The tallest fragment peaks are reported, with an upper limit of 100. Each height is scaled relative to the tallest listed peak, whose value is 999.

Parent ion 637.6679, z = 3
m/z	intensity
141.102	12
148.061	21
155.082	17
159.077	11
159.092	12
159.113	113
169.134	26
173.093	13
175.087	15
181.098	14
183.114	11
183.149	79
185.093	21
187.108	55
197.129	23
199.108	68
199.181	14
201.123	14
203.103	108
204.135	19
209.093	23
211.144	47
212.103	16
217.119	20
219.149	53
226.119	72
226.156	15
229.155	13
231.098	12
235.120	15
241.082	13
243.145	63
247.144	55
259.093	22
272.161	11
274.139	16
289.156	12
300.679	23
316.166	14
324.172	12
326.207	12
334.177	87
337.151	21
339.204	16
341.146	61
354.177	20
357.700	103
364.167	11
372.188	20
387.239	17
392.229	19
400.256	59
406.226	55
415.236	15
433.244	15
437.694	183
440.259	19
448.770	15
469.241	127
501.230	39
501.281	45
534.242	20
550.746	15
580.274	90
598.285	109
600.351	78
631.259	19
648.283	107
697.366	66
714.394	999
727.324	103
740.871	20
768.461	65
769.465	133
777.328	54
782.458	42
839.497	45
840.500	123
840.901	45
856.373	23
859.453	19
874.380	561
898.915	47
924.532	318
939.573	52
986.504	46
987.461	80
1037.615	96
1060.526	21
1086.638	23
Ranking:
1. KGPAFVNPLIPENKEEE 0.99
Monoisotopic mass: 1909.9785 Da
Intensity explained: 68%
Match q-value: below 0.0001
From protein: Acyl-coenzyme A thioesterase 9, mitochondrial (Acot9, Q9R0X4)
Order not fixed by the main ion series: K1-F5, K14-E16
Marked peaks: b7 = 714.394, y7 = 874.380, b9 = 924.532, y7 2+ = 437.694, internal PENK = 469.241, internal PENKE = 598.285, y5 = 648.283, internal PENKEE = 727.324, b7 2+ = 357.700, b10 = 1037.615, y8 = 987.461, internal PL-CO = 183.149, b6 = 600.351, internal GPA = 226.119, b7-NH3 = 697.366, internal NK = 243.145, internal PEN = 341.146, internal FV = 247.144, b8 2+ = 406.226, y6 = 777.328, internal FV-CO = 219.149, internal PL = 211.144, b5 = 501.281, internal ENKE = 501.230, y7-H2O = 856.373, b6 2+ = 300.679, y2-H2O = 259.093, y1 = 148.061, internal ENK-H2O = 354.177, y4 = 534.242, internal ENK = 372.188, y5-NH3 = 631.259, internal GP = 155.082, internal NP = 212.103, internal PAFV = 415.236, internal PAF = 316.166

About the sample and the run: Protease: none. The instrument used was Q Exactive.